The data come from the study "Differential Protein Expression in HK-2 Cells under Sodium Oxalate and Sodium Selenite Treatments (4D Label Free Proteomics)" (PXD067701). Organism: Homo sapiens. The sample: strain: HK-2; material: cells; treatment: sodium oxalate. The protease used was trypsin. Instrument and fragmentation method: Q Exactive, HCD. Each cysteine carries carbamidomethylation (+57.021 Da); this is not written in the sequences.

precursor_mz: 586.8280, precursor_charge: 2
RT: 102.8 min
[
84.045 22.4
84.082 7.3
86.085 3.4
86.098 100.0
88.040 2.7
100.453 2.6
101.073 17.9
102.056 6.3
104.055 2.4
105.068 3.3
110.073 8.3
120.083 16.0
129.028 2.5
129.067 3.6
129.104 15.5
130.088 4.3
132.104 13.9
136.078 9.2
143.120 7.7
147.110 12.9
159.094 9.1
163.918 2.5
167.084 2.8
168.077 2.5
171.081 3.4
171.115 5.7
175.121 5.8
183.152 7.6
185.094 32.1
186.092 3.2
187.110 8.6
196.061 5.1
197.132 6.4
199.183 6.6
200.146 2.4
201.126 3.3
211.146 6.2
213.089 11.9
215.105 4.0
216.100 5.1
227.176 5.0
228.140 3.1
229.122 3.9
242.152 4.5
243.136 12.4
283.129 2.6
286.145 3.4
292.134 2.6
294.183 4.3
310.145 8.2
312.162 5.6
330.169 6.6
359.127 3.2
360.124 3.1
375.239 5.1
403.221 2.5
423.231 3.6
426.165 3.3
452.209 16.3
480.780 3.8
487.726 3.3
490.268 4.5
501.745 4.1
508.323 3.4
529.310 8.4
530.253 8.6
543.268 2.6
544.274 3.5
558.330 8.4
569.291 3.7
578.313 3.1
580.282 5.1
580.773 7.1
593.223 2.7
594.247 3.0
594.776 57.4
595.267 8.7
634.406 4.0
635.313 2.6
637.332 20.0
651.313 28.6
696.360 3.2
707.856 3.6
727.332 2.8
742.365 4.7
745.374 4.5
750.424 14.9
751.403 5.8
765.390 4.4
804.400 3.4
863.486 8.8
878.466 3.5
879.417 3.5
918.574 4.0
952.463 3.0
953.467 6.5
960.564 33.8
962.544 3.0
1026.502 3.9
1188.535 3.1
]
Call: DPPLLFDLSR
ID confidence: 98%
Modified residues: none
Theoretical neutral mass: 1171.6237 Da
Mass error: +15.1 ppm
Share of listed intensity explained: 34%
Backbone bonds with an ion: 8 of 9
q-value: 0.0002
Measured neutral mass: 1171.641 Da
Order not fixed by the main ion series: L8-S9
Peak identities: 175.12 [y1], 375.24 [y3], 490.27 [y4], 637.33 [y5], 750.42 [y6], 960.56 [y8], 480.78 [y8 2+], 529.31 [y9 2+], 213.09 [b2], 310.15 [b3], 423.23 [b4], 292.13 [b3-H2O], 88.04 [a1], 185.09 [a2], 578.31 [precursor-NH3 2+], 86.10 [imm(L/I)], 120.08 [imm(F)]